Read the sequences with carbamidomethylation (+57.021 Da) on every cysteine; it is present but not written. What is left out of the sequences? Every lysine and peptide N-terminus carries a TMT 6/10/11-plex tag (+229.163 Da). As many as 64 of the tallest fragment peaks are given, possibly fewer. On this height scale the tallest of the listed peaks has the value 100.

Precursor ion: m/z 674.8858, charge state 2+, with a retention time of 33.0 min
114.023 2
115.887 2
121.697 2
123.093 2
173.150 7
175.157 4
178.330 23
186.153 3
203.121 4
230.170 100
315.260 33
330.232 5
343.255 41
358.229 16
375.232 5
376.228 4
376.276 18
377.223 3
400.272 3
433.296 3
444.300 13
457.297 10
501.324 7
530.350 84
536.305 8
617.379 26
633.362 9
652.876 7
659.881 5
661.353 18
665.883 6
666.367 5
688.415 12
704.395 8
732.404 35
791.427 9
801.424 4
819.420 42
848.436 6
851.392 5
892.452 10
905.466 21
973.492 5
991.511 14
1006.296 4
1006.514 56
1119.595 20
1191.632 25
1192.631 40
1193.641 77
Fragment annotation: 376.276 (y1 +K) | 433.296 (y2 +G) | 530.350 (y3 +P) | 617.379 (y4 +S) | 688.415 (y5 +A) | 848.436 (y6 +C) | 905.466 (y7 +G) | 1006.514 (y8 +T) | 343.255 (b1 +I) | 444.300 (b2 +T) | 501.324 (b3 +G) | 661.353 (b4 +C) | 819.420 (b6 +AS) | 973.492 (b8 +PG) | 315.260 (a1) | 633.362 (a4) | 791.427 (a6) | 665.883 (parent-H2O++) | 666.367 (parent-NH3++) | 230.170 (whole tag)
Peptide call: ITGCASPGK
Chance of being right: 0.99
Modified residues: only the fixed ones; Formula: C52[13C]8H103N13[15N]2O17S; Error: -1.2 ppm; Backbone bonds with an ion: 8 of 8; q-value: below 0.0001; Organism: Homo sapiens; Observed mass: 1347.757 Da; Order not shown by the fragments: none

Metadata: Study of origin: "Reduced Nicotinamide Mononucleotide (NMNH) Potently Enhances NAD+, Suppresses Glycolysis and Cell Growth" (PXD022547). Sample source (organism): Homo sapiens. Sample conditions: material: cultured cells. Enzyme used for proteolysis: trypsin. Tandem mass spectra were obtained on Orbitrap Fusion Lumos by means of HCD fragmentation.